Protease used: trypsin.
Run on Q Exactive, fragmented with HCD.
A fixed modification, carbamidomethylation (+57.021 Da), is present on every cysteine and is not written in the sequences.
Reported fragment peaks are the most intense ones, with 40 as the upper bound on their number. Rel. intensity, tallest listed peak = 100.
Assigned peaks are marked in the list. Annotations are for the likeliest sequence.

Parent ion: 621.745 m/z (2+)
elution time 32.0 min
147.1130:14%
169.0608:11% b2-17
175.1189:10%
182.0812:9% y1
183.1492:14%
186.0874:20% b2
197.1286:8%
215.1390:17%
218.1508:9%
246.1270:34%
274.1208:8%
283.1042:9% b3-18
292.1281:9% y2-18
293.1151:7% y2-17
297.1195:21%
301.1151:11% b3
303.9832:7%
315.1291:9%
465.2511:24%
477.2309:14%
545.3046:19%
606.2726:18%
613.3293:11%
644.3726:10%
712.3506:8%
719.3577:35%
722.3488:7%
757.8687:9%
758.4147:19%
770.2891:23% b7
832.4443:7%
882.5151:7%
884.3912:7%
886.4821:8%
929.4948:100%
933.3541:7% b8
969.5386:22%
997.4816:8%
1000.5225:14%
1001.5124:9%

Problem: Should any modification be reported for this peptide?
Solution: No, nothing to report.

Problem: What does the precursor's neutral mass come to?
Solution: The calculation (m/z − 1.00728) × 2 returns 1241.475 Da.

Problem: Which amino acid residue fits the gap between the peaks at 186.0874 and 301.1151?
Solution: For a gap of 115.0277, the match is aspartate (D), with residue mass 115.0269.

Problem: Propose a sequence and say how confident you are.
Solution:
* NADHSMNYQY (99%)

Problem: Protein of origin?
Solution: Interleukin enhancer binding factor 3 (ILF3, F1MMA0), residues 885 to 894.

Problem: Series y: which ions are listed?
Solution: y1.

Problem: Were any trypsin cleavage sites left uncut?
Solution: None present.

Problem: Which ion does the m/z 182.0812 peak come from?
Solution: For m/z 182.0812, the assignment is y1: the last residue (Y), charge 1+.